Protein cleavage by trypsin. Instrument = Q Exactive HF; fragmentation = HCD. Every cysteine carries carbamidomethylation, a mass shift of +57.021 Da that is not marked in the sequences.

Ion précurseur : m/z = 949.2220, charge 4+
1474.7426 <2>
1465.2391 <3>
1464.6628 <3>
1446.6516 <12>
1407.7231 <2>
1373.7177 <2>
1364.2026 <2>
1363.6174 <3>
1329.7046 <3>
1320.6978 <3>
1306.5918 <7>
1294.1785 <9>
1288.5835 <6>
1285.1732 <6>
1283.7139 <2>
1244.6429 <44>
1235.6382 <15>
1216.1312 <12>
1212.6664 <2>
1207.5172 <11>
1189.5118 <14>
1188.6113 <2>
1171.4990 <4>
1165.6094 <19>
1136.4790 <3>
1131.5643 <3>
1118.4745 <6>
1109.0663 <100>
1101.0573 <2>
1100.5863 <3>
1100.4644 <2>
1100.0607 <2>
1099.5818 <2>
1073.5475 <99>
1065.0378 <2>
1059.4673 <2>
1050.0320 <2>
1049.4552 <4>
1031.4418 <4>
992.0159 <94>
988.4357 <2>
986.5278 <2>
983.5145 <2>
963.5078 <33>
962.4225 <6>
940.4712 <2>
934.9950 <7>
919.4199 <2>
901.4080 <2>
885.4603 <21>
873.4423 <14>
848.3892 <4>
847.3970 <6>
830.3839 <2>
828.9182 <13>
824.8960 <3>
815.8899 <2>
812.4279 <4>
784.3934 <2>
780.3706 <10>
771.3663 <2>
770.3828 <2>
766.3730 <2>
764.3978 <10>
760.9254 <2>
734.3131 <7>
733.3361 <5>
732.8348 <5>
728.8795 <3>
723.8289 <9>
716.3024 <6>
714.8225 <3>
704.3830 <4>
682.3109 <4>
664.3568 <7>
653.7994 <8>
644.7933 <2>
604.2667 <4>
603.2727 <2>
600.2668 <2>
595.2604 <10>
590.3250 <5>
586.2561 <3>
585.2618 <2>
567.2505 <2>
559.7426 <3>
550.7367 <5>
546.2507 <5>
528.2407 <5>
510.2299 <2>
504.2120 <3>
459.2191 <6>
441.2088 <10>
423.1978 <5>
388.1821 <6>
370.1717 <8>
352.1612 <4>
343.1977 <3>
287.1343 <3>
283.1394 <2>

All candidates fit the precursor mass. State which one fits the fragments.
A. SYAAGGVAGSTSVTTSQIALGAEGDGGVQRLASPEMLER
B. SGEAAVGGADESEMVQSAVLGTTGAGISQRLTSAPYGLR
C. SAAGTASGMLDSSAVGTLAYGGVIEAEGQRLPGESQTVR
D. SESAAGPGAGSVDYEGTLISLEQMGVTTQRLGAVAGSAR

C.

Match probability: 99%
Explained peaks: b4 (287.1343), int. GTLA (343.1977), b5-H2O (370.1717), b5 (388.1821), b6-H2O (441.2088), b6 (459.2191), b7-H2O (528.2407), b7 (546.2507), b8-H2O (585.2618), y5 (590.3250), b8 (603.2727), y12 2+ (664.3568), b9-H2O (716.3024), y13 2+ (728.8795), b9 (734.3131), y14 2+ (764.3978), y15 2+ (828.9182), b10 (847.3970), y8 (873.4423), y16 2+ (885.4603), y17 2+ (934.9950), b11 (962.4225), y18 2+ (963.5078), y9 (986.5278), y19 2+ (992.0159), b12-H2O (1031.4418), b12 (1049.4552), y20-NH3 2+ (1065.0378), y20 2+ (1073.5475), y21-H2O 2+ (1100.0607), y21 2+ (1109.0663), b13-H2O (1118.4745), b13 (1136.4790), y22 2+ (1165.6094), b14-H2O (1189.5118), b14 (1207.5172), y23 2+ (1216.1312), y24-H2O 2+ (1235.6382), y24 2+ (1244.6429), y25-H2O 2+ (1285.1732), b15-H2O (1288.5835), y25 2+ (1294.1785), b15 (1306.5918), y26-H2O 2+ (1320.6978), y26 2+ (1329.7046), b16 (1363.6174), y27-H2O 2+ (1364.2026), y28-H2O 2+ (1407.7231), b17-H2O (1446.6516), b17 (1464.6628), y29-H2O 2+ (1465.2391)